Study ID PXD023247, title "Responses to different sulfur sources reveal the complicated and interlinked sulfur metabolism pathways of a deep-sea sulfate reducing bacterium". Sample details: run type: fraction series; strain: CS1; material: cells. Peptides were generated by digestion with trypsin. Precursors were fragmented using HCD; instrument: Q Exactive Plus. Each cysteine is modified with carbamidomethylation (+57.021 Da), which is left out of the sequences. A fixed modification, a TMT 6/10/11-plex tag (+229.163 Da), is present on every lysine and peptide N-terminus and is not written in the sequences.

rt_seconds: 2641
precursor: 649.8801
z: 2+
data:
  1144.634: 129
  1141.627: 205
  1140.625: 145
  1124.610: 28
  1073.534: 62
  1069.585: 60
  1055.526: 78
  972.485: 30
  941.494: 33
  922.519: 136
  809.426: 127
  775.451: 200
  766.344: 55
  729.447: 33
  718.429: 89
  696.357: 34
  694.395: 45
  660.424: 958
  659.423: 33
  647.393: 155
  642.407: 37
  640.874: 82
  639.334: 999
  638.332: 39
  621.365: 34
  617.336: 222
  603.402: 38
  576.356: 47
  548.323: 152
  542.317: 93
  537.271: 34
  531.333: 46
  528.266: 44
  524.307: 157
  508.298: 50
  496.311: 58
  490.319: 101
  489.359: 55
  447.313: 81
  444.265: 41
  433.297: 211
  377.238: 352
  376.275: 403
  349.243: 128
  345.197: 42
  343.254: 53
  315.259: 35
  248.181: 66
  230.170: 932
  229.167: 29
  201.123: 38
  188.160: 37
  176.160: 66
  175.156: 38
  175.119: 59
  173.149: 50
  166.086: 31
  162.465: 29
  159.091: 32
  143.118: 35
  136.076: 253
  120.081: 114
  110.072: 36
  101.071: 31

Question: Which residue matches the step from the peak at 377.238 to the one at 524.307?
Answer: Observed 147.069, residue mass 147.068, matched to phenylalanine (F).

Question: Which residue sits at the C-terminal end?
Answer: Lysine (K).

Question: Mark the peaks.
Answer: 639.33 is b(3), 660.42 is y(4), 230.17 is tag ion, 376.28 is y(1), 377.24 is b(1), 775.45 is y(5), 524.31 is b(2), 922.52 is y(6), 349.24 is a(1), 120.08 is F immonium, 490.32 is y(2), 640.87 is precursor-H2O 2+, 496.31 is a(2), 603.40 is y(3), 696.36 is b(4)

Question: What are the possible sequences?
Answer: FFN[Deamidated]GLNK (prob. 0.99)

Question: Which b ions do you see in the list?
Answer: b1, b2, b3 and b4.

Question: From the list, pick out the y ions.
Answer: y1, y2, y3, y4, y5 and y6.

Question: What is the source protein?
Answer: Na(+)/H(+) antiporter subunit D (E8L03_01100, A0ABX6NBI7), residues 504 to 510; it is shared, with other genes numbering 1.

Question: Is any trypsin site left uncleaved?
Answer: It has none.